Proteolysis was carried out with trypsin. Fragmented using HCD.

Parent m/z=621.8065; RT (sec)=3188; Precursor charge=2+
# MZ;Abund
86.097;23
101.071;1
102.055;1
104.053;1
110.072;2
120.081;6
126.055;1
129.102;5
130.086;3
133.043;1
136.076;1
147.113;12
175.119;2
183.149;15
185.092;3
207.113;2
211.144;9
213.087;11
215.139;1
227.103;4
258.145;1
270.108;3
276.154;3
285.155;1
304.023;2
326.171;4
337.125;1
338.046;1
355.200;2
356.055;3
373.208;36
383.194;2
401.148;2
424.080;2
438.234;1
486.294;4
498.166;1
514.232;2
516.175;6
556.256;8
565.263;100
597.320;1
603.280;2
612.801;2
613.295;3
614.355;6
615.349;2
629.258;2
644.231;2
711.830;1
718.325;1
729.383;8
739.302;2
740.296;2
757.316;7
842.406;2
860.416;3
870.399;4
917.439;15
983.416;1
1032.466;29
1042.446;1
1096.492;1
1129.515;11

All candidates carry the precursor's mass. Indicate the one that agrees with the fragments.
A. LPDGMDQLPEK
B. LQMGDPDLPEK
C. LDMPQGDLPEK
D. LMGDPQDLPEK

Answer: A
Match counts for b and y ions: 19 for A, 9 for B, 9 for C and 11 for D.

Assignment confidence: 99%
Marked peaks: 147.113 -> y1 | 276.154 -> y2 | 373.208 -> y3 | 486.294 -> y4 | 614.355 -> y5 | 729.383 -> y6 | 860.416 -> y7 | 917.439 -> y8 | 1032.466 -> y9 | 1129.515 -> y10 | 565.263 -> y10(2+) | 211.144 -> b2 | 326.171 -> b3 | 383.194 -> b4 | 514.232 -> b5 | 629.258 -> b6 | 757.316 -> b7 | 870.399 -> b8 | 1096.492 -> b10 | 129.102 -> y1-H2O | 130.086 -> y1-NH3 | 258.145 -> y2-H2O | 355.200 -> y3-H2O | 597.320 -> y5-NH3 | 842.406 -> y7-H2O | 556.256 -> y10-H2O(2+) | 739.302 -> b7-H2O | 740.296 -> b7-NH3 | 183.149 -> a2 | 612.801 -> precursor-H2O(2+) | 613.295 -> precursor-NH3(2+) | 185.092 -> internal PD-CO | 213.087 -> internal PD | 227.103 -> internal PE | 270.108 -> internal PDG | 401.148 -> internal PDGM | 516.175 -> internal PDGMD | 644.231 -> internal PDGMDQ | 86.097 -> L/I immonium | 101.071 -> Q immonium | 102.055 -> E immonium | 104.053 -> M immonium